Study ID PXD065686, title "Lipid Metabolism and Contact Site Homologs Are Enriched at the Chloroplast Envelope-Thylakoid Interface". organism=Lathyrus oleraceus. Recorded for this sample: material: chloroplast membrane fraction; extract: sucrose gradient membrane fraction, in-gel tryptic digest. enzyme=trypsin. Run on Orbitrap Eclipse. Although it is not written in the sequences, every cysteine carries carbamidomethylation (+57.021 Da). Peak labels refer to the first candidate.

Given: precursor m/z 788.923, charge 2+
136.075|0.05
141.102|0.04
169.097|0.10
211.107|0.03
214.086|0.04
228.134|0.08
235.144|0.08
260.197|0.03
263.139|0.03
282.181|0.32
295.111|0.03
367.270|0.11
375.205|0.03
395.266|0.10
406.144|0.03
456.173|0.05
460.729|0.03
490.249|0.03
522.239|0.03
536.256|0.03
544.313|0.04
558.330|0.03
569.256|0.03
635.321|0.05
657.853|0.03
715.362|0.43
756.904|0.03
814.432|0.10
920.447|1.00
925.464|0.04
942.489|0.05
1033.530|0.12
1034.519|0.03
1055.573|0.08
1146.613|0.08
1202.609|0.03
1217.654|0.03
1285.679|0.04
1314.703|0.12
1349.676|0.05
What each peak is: y5 (635.321), y8 (920.447), y8^2 (460.729), y9 (1033.530), y10 (1146.613), y11 (1217.654), y12 (1314.703), y12^2 (657.853), b2 (263.139), b5 (544.313), a2 (235.144), internal-PA-CO (141.102), internal-PA (169.097), internal-PAL (282.181), internal-PALI (395.266), imm. Y (136.075)
Call: YVPALIPSTYAPER
Conf.: 0.90
Mods: none
Chemical formula: C74H113N17O21
Calculated mass: 1575.8297 Da
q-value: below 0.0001
Order taken from the database: Y1-V2, P7-T9, Y10-R14
Probably co-isolated: VQFM(+15.99)LQVPQDDIK [z=2] - b2 (228.134), y2 (260.197), b3 (375.205), y4 (490.249), b4 (522.239), y6 (715.362), y7 (814.432), y8 (942.489), y9 (1055.573), y10 (1202.609), y11 (1349.676)